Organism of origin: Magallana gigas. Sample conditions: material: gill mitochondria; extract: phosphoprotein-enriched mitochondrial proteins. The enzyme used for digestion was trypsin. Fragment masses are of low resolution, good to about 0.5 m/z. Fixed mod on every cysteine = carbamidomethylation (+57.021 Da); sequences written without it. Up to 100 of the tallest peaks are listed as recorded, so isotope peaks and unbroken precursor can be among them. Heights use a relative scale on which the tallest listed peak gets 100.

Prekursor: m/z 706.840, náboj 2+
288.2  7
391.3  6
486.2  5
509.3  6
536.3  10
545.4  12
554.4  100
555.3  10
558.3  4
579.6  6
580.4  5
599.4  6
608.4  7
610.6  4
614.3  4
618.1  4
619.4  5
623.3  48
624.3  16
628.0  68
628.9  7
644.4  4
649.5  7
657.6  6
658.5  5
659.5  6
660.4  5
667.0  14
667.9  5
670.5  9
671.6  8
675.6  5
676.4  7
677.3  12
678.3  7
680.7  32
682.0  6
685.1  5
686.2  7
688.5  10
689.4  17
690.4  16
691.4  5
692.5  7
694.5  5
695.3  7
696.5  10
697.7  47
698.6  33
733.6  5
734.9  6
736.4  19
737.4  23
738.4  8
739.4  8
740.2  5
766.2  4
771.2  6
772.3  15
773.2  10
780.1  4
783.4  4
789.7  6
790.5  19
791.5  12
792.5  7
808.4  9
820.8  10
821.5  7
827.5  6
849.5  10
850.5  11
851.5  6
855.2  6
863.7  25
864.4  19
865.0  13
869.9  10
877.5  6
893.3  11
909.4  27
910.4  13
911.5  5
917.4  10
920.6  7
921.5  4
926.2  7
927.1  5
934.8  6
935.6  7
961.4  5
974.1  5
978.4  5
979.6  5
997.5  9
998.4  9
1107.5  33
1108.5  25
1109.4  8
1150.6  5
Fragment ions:
536.3 → y4
623.3 → y5
624.3 → y5 isotope
677.3 → b6
697.7 → prec-H2O^2+
736.4 → y6
772.3 → b7-H2O
773.2 → b7-H2O isotope
790.5 → b7
791.5 → b7 isotope
849.5 → y7
877.5 → b8
978.4 → y8
1150.6 → y10
Peptide call: FDGDELISFQNK
Match probability: 0.99
Mods: none; Explained intensity: 20%; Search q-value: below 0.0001; Observed mass: 1411.665 Da; Stretches of unproven order: F1-D2, G3-D4, F9-K12